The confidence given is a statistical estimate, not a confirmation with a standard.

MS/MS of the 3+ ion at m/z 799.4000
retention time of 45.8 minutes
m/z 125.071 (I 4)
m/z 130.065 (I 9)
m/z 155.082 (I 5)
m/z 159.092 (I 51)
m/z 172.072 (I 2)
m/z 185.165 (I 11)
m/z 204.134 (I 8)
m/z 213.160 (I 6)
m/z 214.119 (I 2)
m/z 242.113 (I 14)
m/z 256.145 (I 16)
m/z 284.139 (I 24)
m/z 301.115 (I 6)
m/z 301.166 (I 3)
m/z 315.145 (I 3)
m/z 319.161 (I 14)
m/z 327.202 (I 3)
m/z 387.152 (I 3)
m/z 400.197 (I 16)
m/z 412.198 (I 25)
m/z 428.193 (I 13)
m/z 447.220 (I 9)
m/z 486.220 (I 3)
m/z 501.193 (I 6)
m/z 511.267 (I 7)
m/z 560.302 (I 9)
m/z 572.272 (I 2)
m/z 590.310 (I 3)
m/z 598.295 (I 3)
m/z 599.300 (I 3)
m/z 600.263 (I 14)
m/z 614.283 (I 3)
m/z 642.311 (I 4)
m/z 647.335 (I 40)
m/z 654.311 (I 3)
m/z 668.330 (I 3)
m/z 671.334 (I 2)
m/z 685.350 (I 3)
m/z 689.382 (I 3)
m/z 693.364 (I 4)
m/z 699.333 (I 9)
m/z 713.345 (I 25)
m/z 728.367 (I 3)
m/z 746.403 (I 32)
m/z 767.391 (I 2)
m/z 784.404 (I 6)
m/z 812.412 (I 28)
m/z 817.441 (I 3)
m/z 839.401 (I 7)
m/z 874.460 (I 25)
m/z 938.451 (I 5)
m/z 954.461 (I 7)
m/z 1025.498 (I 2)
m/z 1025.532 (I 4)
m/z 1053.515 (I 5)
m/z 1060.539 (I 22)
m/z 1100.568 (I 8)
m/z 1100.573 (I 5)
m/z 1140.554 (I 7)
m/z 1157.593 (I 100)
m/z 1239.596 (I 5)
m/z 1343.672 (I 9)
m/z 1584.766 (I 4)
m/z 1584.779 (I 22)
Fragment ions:
y1 204.134
y2 319.161
y3 447.220
y4 560.302
y5 647.335
y6 746.403
y7 874.460
y8 1060.539
y9 1157.593
y10 1343.672
y13 1584.779
b2 213.160
b3 327.202
b6 642.311
b7 713.345
b8 812.412
b11 1053.515
b12 1239.596
a2 185.165
a7 685.350
int. PG 155.082
int. NG 172.072
int. VN 214.119
int. PGS 242.113
int. WP-CO 256.145
int. WP 284.139
int. NGE 301.115
int. WQ 315.145
int. GEEA 387.152
int. PWQ 412.198
int. PGSW 428.193
int. PWQV 511.267
int. PWQVS 598.295
W immonium 159.092
Sequences that fit:
1. IVNGEEAVPGSWPWQVSLQDK[+57.0215], 65%
2. IVNGEEAVPGSWPWQVSLQD[+57.0215]K, 10%

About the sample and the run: Enzyme: trypsin. Method used for fragmentation: HCD.